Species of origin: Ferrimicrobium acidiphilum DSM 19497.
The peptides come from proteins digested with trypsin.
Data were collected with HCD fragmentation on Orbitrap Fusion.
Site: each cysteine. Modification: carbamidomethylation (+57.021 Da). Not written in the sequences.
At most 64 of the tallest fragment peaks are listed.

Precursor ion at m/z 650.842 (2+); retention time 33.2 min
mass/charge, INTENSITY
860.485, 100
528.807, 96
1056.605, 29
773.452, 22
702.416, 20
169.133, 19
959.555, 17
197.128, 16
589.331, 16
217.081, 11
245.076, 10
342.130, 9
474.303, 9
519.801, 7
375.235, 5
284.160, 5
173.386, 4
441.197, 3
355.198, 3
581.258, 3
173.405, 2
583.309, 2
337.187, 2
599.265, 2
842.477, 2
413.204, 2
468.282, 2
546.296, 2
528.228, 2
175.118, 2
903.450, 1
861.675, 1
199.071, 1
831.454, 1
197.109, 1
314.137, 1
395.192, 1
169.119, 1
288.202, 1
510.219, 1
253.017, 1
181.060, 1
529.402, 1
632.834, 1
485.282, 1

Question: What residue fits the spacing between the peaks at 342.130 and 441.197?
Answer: The gap amounts to 99.067; the matching residue is valine (V) at residue mass 99.068.

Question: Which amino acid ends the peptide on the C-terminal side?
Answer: The residue is arginine (R).

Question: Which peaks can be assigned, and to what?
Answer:
169.133 internal PV-CO
175.118 y1
197.128 internal PV
217.081 a2
245.076 b2
284.160 internal PVS
288.202 y2
314.137 a3
342.130 b3
355.198 internal PVSA
375.235 y3
413.204 a4
441.197 b4
468.282 internal PVSAL
474.303 y4
510.219 b5-H2O
519.801 y10-H2O(2+)
528.228 b5
528.807 y10(2+)
581.258 b6-H2O
583.309 internal PVSALD
589.331 y5
599.265 b6
702.416 y6
773.452 y7
842.477 y8-H2O
860.485 y8
959.555 y9
1056.605 y10

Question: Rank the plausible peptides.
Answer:
#1 DEPVSALDVSIR	99%

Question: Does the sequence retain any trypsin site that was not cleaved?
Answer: None.

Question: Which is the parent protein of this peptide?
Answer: Glutathione import ATP-binding protein GsiA (gsiA1, A0A0D8FYT6), residues 519 to 530 (not unique: other genes encoding it, 1).

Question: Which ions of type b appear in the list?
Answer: b2, b3, b4, b5 and b6.

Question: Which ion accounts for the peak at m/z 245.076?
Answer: At m/z 245.076 the ion is b2, which denotes the first 2 residues (DE), charge 1+.